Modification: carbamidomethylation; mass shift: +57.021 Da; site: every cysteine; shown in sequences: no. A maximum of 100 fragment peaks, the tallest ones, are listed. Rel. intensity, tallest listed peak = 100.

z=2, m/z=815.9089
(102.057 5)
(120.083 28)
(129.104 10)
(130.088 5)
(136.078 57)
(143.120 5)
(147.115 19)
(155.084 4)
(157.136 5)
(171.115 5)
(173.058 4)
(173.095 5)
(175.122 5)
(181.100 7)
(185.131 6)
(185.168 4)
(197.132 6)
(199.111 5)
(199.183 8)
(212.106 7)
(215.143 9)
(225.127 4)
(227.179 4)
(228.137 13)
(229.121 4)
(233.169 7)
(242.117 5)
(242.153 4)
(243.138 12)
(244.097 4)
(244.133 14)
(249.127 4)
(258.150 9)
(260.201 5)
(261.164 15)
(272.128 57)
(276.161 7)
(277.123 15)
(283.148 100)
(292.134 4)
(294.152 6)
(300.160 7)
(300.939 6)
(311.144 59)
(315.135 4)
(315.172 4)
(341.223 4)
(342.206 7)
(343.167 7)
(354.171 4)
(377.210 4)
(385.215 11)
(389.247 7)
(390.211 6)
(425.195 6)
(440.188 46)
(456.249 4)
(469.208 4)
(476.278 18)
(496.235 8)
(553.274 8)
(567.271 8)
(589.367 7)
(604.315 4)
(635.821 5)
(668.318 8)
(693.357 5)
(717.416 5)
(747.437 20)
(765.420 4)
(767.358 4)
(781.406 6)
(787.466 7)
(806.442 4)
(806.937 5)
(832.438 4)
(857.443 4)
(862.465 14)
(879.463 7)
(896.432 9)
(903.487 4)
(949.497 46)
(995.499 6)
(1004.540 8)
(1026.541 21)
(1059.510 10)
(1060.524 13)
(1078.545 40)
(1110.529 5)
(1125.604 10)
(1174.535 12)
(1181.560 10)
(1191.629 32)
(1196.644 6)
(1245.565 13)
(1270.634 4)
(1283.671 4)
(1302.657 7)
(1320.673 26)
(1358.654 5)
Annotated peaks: a2 283.15 | b2 311.14 | imm(Y) 136.08 | b3 440.19 | y9 949.50 | y10 1078.55 | y11 1191.63 | imm(F) 120.08 | y12 1320.67 | y7 747.44 | y1 147.12 | y4 476.28 | int. FE 277.12 | y8 862.47 | y10-H2O 1060.52 | int. EL 243.14 | y1-H2O 129.10 | int. TL 215.14 | y2-H2O 258.15 | b4 553.27 | y2 276.16 | y12-H2O 1302.66 | y3 389.25 | y5 589.37 | int. FEL 390.21 | int. TL-H2O 197.13 | y1-NH3 130.09 | imm(E) 102.06 | int. EL-H2O 225.13 | int. FE-CO 249.13
Match: YFELESDGTLSLEK (confidence 99%)
Molecular formula: C73H111N15O27; Error: +15.8 ppm; Bonds covered: 11 of 13; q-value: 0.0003; Measured neutral mass: 1629.803 Da
Another precursor seems to contribute: DGVIADYDITAAMM[+15.9949]K, 2+, precursor 815.39. Ions: b2 173.06 | b3 272.13 | y2 294.15 | b4 385.22 | y3 425.20 | b5 456.25 | y4 496.24 | y5 567.27 | y6 668.32 | y7 781.41 | y8 896.43 | y10 1174.54 | y11 1245.57 | y12 1358.65

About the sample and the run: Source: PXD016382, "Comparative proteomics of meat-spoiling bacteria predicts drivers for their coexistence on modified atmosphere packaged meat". Recorded for this sample: material: bacterial cells; medium: meat simulation medium; time: exponential growth phase. Digest: trypsin. Spectra from Q Exactive HF-X, fragmentation method HCD.